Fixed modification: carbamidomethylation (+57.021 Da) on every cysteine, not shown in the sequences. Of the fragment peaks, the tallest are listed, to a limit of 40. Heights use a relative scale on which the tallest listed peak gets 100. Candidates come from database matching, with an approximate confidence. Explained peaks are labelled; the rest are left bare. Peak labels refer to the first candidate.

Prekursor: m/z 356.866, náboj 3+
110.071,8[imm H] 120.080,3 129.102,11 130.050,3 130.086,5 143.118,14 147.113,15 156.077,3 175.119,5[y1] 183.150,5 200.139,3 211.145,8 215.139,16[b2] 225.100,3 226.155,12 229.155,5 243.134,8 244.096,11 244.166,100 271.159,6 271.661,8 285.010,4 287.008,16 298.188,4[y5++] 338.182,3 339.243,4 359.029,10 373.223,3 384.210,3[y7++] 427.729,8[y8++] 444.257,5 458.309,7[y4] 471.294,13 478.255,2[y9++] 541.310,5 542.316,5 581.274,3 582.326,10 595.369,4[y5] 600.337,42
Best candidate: LTSGDHGIIR
Conf.: 90%
Modified residues: none; Calculated mass: 1067.5724 Da; Intensity explained: 14%; Bond coverage: 6 of 9; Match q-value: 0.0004; Taxon: Danio rerio; Specificity: one end was not made by the enzyme; Residues whose order the peaks leave open: G4-D5, G7-I9

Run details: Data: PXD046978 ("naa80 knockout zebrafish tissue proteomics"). Species sampled: Danio rerio. The sample: material: gut; genotype: wild type. Digestion: trypsin. Fragmentation was carried out by HCD, with Orbitrap Exploris 480 as the instrument.